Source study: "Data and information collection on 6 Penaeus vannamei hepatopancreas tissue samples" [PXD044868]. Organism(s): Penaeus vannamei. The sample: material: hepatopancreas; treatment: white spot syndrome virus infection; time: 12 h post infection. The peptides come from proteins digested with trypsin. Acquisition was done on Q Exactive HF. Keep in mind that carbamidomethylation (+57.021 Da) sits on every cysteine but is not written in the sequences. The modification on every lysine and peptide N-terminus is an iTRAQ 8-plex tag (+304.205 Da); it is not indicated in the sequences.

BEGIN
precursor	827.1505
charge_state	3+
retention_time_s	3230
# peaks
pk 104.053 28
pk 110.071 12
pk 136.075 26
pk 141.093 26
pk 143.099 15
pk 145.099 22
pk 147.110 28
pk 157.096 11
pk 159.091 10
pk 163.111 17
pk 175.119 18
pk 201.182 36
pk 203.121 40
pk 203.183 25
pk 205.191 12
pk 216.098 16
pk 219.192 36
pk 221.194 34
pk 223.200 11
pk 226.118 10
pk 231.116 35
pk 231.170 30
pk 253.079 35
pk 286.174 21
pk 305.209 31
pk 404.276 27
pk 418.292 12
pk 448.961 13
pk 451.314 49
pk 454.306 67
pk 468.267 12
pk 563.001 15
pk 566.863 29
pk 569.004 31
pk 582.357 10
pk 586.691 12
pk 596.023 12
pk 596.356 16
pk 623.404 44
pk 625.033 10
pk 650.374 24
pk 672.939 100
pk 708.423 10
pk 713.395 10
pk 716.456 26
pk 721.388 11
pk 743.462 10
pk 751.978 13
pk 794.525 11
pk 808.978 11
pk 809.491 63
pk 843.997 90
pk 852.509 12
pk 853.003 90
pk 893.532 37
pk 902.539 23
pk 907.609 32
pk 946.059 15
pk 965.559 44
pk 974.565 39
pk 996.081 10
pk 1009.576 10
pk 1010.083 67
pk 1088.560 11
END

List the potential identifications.
GKIPQLVSADSVSGAVMVL (secure, 99%)

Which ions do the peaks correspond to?
672.939 b7(2+), 853.003 b11(2+), 843.997 b11-H2O(2+), 1010.083 b15(2+), 454.306 b3(2+), 809.491 b10(2+), 623.404 b6(2+), 965.559 b14-H2O(2+), 203.121 internal VM-CO, 974.565 b14(2+), 893.532 b12-H2O(2+), 231.116 internal VM, 907.609 b3, 305.209 intact tag, 231.170 y2, 566.863 b5(2+), 104.053 immonium M, 716.456 b8(2+), 902.539 b12(2+), 216.098 internal SGA, 946.059 b13(2+), 751.978 b9(2+), 794.525 b2, 226.118 internal PQ, 743.462 b9-NH3(2+)